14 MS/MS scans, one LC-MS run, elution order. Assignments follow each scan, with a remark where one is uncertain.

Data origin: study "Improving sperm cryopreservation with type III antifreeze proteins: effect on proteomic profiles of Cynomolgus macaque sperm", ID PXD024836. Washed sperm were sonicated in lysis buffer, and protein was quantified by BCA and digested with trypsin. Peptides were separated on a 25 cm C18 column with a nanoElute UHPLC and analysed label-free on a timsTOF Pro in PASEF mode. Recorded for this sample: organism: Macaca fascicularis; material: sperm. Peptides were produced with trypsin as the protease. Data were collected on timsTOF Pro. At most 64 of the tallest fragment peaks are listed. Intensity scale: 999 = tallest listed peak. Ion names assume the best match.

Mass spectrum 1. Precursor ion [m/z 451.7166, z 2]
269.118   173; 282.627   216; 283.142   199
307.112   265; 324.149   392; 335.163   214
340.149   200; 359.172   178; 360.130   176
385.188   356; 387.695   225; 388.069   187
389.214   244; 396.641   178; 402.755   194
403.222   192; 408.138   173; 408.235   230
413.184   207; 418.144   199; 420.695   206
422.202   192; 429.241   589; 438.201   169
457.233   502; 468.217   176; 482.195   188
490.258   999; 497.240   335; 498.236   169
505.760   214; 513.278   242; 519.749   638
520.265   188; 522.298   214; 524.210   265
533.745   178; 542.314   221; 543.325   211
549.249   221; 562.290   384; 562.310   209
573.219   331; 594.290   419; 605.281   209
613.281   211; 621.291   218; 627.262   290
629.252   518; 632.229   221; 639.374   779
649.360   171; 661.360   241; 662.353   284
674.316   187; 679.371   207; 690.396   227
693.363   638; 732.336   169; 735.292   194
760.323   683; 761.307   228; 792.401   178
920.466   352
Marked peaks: 403.222 -> y3 | 490.258 -> y4 | 621.291 -> y5 | 732.336 -> y6 | 413.184 -> b4 | 629.252 -> b6 | 482.195 -> b5-H2O | 385.188 -> a4
Putative peptide: GIE[-18.0106]MSEVR
Conf.: 40%
Could also be: -

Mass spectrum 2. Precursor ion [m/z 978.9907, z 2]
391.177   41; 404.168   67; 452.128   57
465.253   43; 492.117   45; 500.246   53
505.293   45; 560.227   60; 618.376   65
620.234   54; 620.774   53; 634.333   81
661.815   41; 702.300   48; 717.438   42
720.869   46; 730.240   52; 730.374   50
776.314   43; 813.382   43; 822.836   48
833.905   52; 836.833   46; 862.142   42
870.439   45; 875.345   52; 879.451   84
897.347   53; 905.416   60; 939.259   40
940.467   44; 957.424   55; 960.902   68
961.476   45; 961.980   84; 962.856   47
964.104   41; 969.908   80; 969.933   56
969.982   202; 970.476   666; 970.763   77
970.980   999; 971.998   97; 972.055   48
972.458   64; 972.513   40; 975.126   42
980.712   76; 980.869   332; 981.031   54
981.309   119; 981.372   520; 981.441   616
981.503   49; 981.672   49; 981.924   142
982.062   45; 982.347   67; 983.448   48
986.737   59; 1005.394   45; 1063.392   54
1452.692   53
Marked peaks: 505.293 -> y5 | 618.376 -> y6 | 717.438 -> y7 | 879.451 -> y17 2+ | 620.774 -> b12 2+ | 1452.692 -> b14 | 634.333 -> y12-NH3 2+ | 720.869 -> y14-H2O 2+ | 870.439 -> y17-H2O 2+ | 969.982 -> prec-H2O 2+ | 970.476 -> prec-NH3 2+ | 970.980 -> prec-NH3 2+ 13C
Putative peptide: QAADLSSNTHSQVLLTGSK
Conf.: 40%
Could also be: -

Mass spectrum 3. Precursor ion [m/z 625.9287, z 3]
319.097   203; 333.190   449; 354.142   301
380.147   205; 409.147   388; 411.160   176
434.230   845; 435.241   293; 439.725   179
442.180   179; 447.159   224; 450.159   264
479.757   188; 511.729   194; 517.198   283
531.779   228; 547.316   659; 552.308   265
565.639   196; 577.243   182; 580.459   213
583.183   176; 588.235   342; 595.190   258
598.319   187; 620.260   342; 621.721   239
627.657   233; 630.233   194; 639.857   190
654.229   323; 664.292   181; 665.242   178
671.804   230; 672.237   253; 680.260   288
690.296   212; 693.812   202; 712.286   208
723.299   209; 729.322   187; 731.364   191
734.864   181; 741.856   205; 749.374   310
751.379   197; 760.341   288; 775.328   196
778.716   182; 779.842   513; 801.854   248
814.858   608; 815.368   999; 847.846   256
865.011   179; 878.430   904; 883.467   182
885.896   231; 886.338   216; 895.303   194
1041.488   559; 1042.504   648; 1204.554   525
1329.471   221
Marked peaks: 333.190 -> y3 | 434.230 -> y4 | 547.316 -> y5 | 731.364 -> y7 | 878.430 -> y8 | 439.725 -> y8 2+ | 1041.488 -> y9 | 1204.554 -> y10 | 814.858 -> y14 2+ | 672.237 -> b6 | 1329.471 -> b11 | 665.242 -> b11 2+ | 654.229 -> b6-H2O | 409.147 -> b7-H2O 2+ | 620.260 -> prec-NH3 3+ | 517.198 -> TDHY internal
Putative peptide: SC[+57.0215]ATDHYYFS[-18.0106]DLTTGR
Conf.: 45%
Could also be: SC[+57.0215]ATDHYYFSD[-18.0106]LTTGR 40%

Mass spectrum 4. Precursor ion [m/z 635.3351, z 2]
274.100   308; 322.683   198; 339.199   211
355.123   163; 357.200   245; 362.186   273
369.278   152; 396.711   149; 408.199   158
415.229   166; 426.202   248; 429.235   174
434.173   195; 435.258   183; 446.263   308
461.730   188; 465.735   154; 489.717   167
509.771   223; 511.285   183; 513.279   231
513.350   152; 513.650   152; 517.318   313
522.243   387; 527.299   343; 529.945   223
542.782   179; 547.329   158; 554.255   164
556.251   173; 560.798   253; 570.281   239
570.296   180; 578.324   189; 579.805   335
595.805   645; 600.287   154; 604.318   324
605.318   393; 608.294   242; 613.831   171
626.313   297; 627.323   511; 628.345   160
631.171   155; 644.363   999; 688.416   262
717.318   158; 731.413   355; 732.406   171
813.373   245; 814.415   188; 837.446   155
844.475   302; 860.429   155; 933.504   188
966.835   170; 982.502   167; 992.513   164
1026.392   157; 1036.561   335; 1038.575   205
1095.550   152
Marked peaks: 547.329 -> y5 | 644.363 -> y6 | 731.413 -> y7 | 844.475 -> y8 | 426.202 -> b5 | 626.313 -> b7 | 982.502 -> b11 | 1095.550 -> b12 | 357.200 -> y7-H2O 2+ | 527.299 -> y11-H2O 2+ | 608.294 -> b7-H2O
Putative peptide: DT[-18.0106]GLGLSPTASLR
Conf.: 50%
Could also be: D[-18.0106]TGLGLSPTASLR 35%

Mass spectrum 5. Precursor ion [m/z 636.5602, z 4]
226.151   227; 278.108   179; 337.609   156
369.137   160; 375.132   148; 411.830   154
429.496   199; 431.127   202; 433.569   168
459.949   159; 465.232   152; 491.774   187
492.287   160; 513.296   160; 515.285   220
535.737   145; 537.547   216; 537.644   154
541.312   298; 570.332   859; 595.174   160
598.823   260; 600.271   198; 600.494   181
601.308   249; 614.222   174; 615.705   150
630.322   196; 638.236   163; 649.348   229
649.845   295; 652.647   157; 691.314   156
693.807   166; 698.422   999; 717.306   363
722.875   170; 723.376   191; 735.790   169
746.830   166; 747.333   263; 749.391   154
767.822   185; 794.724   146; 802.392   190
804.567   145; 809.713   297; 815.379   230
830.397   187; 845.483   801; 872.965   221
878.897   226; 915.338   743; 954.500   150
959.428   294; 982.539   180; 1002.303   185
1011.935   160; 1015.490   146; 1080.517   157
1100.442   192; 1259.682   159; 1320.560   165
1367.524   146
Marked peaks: 570.332 -> y5 | 698.422 -> y6 | 845.483 -> y7 | 982.539 -> y8 | 491.774 -> y8 2+ | 541.312 -> y9 2+ | 598.823 -> y10 2+ | 649.348 -> y11 2+ | 722.875 -> y12 2+ | 815.379 -> y21 3+ | 915.338 -> b8 | 749.391 -> y13-H2O 2+ | 649.845 -> y11 2+ 13C | 723.376 -> y12 2+ 13C
Putative peptide: VN[-17.0265]ESSHYDLAFTDVHFKPGQIR
Conf.: 35%
Could also be: -

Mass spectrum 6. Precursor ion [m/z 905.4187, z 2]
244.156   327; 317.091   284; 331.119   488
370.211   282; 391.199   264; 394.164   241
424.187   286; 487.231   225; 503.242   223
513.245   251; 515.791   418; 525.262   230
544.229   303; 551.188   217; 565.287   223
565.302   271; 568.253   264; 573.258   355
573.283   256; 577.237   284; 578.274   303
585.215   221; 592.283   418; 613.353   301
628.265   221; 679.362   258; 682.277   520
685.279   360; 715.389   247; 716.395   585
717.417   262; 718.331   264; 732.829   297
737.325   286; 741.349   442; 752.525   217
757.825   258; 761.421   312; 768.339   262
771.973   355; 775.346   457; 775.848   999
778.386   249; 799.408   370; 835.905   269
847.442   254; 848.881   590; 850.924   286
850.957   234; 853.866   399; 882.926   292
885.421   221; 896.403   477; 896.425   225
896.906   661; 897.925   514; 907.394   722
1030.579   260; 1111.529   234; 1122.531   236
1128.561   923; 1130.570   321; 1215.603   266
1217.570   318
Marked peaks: 503.242 -> y5 | 715.389 -> y7 | 1128.561 -> y11 | 1215.603 -> y12 | 775.346 -> y15 2+ | 848.881 -> y16 2+ | 682.277 -> b6 | 907.394 -> b8 | 370.211 -> y4-H2O | 1111.529 -> y11-NH3 | 577.237 -> b5-H2O | 896.425 -> prec-H2O 2+ | 896.906 -> prec-NH3 2+ | 513.245 -> PQGMV internal
Putative peptide: LFSSC[+57.0215]SPQGMVLDGSPK
Conf.: 70%
Could also be: -

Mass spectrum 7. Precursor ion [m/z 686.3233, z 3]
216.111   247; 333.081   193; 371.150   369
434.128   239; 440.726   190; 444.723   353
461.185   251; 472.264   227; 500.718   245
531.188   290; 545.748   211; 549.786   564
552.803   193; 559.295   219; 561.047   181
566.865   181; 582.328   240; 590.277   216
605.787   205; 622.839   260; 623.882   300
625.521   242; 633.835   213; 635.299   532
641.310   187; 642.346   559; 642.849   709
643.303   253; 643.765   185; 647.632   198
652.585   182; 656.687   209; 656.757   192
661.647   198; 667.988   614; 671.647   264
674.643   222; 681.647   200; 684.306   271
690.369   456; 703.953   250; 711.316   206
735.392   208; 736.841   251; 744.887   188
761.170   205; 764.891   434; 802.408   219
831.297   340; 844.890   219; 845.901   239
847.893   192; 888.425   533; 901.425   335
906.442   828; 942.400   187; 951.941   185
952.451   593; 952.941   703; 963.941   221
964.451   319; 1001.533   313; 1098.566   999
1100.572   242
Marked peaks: 690.369 -> y6 | 888.425 -> y8 | 444.723 -> y8 2+ | 1001.533 -> y9 | 1098.566 -> y10 | 549.786 -> y10 2+ | 642.346 -> y12 2+ | 735.392 -> y13 2+ | 901.425 -> y16 2+ | 951.941 -> y17 2+ | 371.150 -> b4 | 531.188 -> b5 | 831.297 -> b8 | 684.306 -> b13 2+ | 802.408 -> y7-NH3 | 633.835 -> y12-NH3 2+ | 333.081 -> DC[+57.0215]G internal | 434.128 -> TDC[+57.0215]G internal | 642.849 -> y12 2+ 13C
Putative peptide: GPTDC[+57.0215]GWGKPIS[-18.0106]ESLESVR
Conf.: 45%
Could also be: GPTDC[+57.0215]GWGKPISE[-18.0106]SLESVR 40%

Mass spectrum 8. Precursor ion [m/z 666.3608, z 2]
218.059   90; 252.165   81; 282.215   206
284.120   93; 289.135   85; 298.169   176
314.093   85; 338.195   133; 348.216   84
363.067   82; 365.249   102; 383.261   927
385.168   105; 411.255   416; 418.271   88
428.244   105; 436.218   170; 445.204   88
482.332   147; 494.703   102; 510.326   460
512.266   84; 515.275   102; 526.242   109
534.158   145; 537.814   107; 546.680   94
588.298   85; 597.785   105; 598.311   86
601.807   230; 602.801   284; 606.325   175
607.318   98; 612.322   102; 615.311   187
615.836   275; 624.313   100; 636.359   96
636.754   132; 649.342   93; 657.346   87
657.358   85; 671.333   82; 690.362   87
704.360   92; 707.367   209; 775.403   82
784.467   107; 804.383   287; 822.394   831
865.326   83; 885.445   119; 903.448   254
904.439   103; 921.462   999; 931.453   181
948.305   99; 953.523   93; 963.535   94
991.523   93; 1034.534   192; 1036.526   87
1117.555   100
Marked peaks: 436.218 -> y4 | 606.325 -> y6 | 707.367 -> y7 | 822.394 -> y8 | 921.462 -> y9 | 1034.534 -> y10 | 615.836 -> y12 2+ | 298.169 -> b3 | 411.255 -> b4 | 510.326 -> b5 | 953.523 -> b10 | 804.383 -> y8-H2O | 903.448 -> y9-H2O | 904.439 -> y9-NH3 | 607.318 -> y12-NH3 2+ | 383.261 -> a4 | 482.332 -> a5 | 657.358 -> prec-H2O 2+
Putative peptide: TLT[-18.0106]IVDTGIGMTK
Conf.: 50%
Could also be: T[-18.0106]LTIVDTGIGMTK 20%; T[-18.0106]LTLVDTGIGMTK 20%

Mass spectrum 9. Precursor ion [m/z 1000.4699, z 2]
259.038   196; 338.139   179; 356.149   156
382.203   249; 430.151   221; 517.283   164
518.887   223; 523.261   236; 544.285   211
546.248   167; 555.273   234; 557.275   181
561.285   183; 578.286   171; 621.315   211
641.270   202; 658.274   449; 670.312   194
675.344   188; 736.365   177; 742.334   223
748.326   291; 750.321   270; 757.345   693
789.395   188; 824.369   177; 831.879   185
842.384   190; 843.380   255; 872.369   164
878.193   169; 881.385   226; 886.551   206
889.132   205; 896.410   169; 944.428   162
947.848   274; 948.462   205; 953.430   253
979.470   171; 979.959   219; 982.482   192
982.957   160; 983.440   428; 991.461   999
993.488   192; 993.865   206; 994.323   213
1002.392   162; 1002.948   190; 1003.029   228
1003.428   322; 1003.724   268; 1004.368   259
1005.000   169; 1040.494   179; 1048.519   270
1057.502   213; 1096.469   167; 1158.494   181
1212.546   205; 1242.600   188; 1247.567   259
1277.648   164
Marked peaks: no ion series assigned
Putative peptide: none found

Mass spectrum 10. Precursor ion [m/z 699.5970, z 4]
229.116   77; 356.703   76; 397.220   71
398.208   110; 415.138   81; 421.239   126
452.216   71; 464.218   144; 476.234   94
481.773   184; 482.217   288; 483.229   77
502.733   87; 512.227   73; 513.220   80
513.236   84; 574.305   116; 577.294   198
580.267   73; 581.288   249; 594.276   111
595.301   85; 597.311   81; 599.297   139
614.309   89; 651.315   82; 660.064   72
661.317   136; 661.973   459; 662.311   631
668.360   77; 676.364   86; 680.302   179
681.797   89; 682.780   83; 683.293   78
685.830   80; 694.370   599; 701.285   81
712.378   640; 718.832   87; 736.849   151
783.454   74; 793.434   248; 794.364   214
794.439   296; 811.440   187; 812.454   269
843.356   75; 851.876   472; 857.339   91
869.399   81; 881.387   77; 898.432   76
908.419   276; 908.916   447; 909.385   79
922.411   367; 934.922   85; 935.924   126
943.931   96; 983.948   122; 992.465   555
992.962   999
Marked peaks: no ion series assigned
Putative peptide: no confident match

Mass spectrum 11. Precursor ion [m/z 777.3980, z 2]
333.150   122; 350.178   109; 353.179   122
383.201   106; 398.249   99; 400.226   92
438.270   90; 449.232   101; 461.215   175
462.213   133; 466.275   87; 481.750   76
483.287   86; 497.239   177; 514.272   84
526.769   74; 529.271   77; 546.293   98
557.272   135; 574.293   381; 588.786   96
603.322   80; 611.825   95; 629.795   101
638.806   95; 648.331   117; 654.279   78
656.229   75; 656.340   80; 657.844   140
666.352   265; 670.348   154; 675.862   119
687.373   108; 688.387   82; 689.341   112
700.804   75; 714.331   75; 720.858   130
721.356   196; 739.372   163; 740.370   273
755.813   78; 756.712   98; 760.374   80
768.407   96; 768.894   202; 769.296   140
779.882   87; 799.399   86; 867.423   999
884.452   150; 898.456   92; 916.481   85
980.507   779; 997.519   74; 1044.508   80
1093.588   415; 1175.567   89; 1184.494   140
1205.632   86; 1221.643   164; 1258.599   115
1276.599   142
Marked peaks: no ion series assigned
Putative peptide: none found

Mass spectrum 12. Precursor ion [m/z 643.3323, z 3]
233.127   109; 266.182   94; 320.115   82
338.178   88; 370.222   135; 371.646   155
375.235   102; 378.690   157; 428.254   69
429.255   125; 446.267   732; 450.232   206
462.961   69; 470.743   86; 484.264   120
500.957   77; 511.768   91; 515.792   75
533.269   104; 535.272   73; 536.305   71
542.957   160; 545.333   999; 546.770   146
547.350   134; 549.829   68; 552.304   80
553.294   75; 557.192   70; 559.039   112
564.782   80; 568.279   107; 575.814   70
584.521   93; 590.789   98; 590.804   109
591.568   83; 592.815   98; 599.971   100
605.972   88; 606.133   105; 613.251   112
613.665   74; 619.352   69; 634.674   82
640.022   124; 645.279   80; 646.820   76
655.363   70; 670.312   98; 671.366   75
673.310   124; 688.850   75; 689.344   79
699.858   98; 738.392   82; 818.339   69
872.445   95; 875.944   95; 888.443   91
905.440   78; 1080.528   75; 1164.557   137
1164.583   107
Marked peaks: 375.235 -> y3 | 446.267 -> y4 | 545.333 -> y5 | 688.850 -> y12 2+ | 338.178 -> b3 | 552.304 -> b5 | 428.254 -> y4-H2O | 738.392 -> b7-H2O
Putative peptide: SLHTLFGD[-18.0106]ELC[+57.0215]KVASLR
Conf.: 20%
Could also be: SLHTLFGDE[-18.0106]LC[+57.0215]KVASLR 15%

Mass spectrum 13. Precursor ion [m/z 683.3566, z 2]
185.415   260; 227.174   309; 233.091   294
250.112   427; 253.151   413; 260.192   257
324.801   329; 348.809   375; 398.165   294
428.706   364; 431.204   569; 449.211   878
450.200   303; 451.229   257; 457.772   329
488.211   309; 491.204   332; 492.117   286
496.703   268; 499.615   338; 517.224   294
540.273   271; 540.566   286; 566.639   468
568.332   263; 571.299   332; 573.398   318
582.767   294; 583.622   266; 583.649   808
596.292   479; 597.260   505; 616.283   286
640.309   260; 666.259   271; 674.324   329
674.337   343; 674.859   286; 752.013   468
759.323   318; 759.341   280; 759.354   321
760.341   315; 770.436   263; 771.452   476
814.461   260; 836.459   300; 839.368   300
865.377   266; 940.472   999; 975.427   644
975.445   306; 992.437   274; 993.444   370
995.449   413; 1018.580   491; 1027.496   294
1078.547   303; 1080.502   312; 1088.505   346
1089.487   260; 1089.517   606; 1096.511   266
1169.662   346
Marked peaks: 260.192 -> y2 | 770.436 -> y6 | 571.299 -> y9 2+ | 449.211 -> b4 | 596.292 -> b5 | 759.341 -> b6 | 993.444 -> b8 | 431.204 -> b4-H2O | 975.445 -> b8-H2O | 488.211 -> b8-H2O 2+ | 1088.505 -> b9-H2O | 674.859 -> prec-NH3 2+
Putative peptide: [-18.0106]-ELSHFYFSIIK
Conf.: 40%
Could also be: -

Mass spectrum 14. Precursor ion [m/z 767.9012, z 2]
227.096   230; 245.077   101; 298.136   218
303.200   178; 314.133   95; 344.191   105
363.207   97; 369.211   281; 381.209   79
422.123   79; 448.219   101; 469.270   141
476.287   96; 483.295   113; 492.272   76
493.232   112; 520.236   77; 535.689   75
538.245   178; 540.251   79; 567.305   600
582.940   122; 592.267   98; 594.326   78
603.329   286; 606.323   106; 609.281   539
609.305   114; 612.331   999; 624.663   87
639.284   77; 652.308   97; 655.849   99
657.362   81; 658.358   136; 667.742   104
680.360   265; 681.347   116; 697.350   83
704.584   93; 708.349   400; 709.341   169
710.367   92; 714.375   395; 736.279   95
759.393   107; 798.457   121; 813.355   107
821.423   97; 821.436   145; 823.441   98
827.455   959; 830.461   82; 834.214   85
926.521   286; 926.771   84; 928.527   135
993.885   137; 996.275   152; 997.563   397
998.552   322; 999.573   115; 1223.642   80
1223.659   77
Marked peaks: 303.200 -> y3 | 567.305 -> y5 | 714.375 -> y6 | 827.455 -> y7 | 926.521 -> y8 | 997.563 -> y9 | 1223.659 -> y11 | 612.331 -> y11 2+ | 655.849 -> y12 2+ | 538.245 -> b5 | 609.281 -> b6 | 708.349 -> b7 | 821.436 -> b8 | 697.350 -> y6-NH3 | 603.329 -> y11-H2O 2+ | 520.236 -> b5-H2O | 680.360 -> a7 | 759.393 -> prec-NH3 2+ | 298.136 -> PEA internal | 314.133 -> SPE internal
Putative peptide: [-18.0106]-ELSPEAVLFTYVGK
Conf.: 75%
Could also be: -